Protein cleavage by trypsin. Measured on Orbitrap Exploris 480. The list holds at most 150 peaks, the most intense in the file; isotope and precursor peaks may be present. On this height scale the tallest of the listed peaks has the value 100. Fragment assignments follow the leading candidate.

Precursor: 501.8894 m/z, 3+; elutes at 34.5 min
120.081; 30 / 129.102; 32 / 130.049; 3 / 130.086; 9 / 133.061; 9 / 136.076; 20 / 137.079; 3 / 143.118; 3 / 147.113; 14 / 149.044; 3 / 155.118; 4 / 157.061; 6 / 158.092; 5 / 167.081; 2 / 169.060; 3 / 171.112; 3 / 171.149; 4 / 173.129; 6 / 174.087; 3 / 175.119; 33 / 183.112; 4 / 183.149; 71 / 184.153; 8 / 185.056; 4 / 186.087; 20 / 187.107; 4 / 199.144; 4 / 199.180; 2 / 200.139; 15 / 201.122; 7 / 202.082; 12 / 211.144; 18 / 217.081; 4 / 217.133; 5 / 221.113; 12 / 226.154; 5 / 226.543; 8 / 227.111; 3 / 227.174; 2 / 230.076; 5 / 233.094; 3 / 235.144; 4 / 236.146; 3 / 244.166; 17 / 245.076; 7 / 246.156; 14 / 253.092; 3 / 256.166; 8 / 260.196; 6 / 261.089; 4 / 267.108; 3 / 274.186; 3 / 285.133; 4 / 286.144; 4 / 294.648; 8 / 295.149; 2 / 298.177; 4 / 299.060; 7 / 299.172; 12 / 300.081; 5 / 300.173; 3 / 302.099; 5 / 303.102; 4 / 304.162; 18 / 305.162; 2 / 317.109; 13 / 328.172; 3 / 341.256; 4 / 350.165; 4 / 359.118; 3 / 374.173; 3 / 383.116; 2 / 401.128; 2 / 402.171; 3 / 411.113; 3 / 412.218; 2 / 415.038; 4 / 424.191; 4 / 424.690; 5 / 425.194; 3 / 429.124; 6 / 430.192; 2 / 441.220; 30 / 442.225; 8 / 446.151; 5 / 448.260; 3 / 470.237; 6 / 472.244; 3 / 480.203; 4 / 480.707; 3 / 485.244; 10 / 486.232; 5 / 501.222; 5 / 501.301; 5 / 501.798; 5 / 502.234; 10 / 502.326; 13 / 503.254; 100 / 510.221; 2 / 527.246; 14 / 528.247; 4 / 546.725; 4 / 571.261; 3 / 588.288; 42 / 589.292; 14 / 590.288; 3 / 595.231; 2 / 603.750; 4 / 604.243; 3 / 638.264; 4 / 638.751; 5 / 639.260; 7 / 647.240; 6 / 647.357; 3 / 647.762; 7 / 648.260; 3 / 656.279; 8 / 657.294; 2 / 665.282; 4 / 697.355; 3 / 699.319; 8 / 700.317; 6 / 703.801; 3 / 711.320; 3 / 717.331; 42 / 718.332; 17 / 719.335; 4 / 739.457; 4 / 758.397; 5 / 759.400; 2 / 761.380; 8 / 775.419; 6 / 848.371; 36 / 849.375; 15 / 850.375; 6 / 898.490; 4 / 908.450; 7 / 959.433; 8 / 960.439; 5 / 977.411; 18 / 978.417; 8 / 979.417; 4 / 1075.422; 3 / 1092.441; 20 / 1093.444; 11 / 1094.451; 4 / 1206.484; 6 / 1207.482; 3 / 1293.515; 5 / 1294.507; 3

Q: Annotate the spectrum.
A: 120.08 is immonium F, 158.09 is y1-NH3, 173.13 is internal LS-CO, 174.09 is internal SN-CO, 175.12 is y1, 183.11 is internal LS-H2O, 183.15 is a2, 184.15 is a2 iso1, 201.12 is internal LS, 202.08 is internal SN, 211.14 is b2, 217.08 is internal DE-CO, 221.11 is y3(2+), 230.08 is internal ND, 233.09 is internal EM-CO, 245.08 is internal DE, 261.09 is internal EM, 267.11 is internal HE, 285.13 is internal FH, 294.65 is y4(2+), 295.15 is y4(2+) iso1, 298.18 is b3, 304.16 is y2, 317.11 is internal SND, 350.17 is y5-H2O(2+), 359.12 is internal NDE, 412.22 is b4, 424.19 is y3-NH3, 424.69 is y6(2+), 425.19 is y6(2+) iso1, 430.19 is internal LSND, 441.22 is y3, 442.23 is y3 iso1, 446.15 is internal SNDE, 480.20 is y7-H2O(2+), 480.71 is y7-H2O(2+) iso1, 510.22 is b5-NH3, 527.25 is b5, 528.25 is b5 iso1, 546.73 is y8(2+), 571.26 is y4-NH3, 588.29 is y4, 589.29 is y4 iso1, 595.23 is y9-NH3(2+), 603.75 is y9(2+), 638.75 is y10-NH3(2+), 639.26 is b6-NH3, 699.32 is y5-H2O, 700.32 is y5-H2O iso1, 703.80 is y11(2+), 717.33 is y5, 718.33 is y5 iso1, 719.34 is y5 iso2, 848.37 is y6, 849.38 is y6 iso1, 850.38 is y6 iso2, 977.41 is y7, 978.42 is y7 iso1, 979.42 is y7 iso2, 1075.42 is y8-NH3, 1092.44 is y8, 1093.44 is y8 iso1, 1094.45 is y8 iso2, 1206.48 is y9, 1207.48 is y9 iso1, 1293.52 is y10, 1294.51 is y10 iso1

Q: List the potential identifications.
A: PLSNDEMEFHER (firm)

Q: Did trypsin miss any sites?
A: No site was missed.

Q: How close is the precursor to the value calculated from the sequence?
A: Taking 501.8893 as the calculated m/z, the error equals +0.3 ppm.

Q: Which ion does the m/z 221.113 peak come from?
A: The peak at m/z 221.113 is the ion y3(2+), which here means the last 3 residues (HER), charge 2+.

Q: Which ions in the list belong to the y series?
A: y1, y2, y3, y4, y5, y6, y7, y8, y9, y10 and y11.